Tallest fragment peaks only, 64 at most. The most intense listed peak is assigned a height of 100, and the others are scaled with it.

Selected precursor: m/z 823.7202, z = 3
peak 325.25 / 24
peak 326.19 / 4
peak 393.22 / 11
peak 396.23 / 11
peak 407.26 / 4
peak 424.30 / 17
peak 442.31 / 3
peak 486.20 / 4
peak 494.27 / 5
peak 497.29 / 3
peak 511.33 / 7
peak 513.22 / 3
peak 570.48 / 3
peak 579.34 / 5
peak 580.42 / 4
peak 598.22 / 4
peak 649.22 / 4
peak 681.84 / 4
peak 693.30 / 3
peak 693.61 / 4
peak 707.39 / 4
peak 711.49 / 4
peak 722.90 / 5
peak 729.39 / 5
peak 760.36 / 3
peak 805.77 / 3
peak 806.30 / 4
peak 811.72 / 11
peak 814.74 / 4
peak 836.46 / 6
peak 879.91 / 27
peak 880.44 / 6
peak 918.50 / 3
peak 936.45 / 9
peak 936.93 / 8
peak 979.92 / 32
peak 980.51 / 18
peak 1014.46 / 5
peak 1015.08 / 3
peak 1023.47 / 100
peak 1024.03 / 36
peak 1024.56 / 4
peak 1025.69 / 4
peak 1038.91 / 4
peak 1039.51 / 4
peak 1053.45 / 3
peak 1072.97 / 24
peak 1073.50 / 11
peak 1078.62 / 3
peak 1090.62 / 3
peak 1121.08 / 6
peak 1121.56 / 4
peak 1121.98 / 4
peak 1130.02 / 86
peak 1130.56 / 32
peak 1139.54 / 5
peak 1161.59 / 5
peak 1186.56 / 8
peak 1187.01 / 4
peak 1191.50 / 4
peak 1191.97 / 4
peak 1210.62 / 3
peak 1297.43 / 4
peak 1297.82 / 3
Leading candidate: PLNVSSISNLFSASDDDKADSMR
Confidence in the match: very strong
Other possibilities: -
PTMs: none; Molecular formula: C102H165N29O40S; Calculated mass: 2468.1489 Da; Precursor error: -4.1 ppm; Protein: BRK domain-containing protein (AB1Y20_013409, A0AB34IFQ7)
Marked peaks: {"y19²⁺": 1023.47, "y21²⁺": 1130.02, "y18²⁺": 979.92, "y16²⁺": 879.91, "b3": 325.25, "y20²⁺": 1072.97, "b4": 424.30, "a4": 396.23, "y3": 393.22, "y17²⁺": 936.45, "y22²⁺": 1186.56, "b5": 511.33, "y15²⁺": 836.46, "y10": 1139.54, "b5-NH3": 494.27, "y5": 579.34, "y13²⁺": 722.90, "y6": 707.39, "b4-NH3": 407.26, "b7": 711.49, "y12²⁺": 649.22, "y11": 1210.62}

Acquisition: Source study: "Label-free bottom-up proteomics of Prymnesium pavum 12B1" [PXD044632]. The specimen is from Prymnesium parvum. Sample details: strain: 12B1; material: lyophilized cell pellet; extract: tryptic peptides (urea/SDS lysate). Enzymatic digestion was performed using trypsin. The fragmentation method was CID, and the measurements were made on Orbitrap Fusion. Fragment m/z values are accurate only to about 0.5.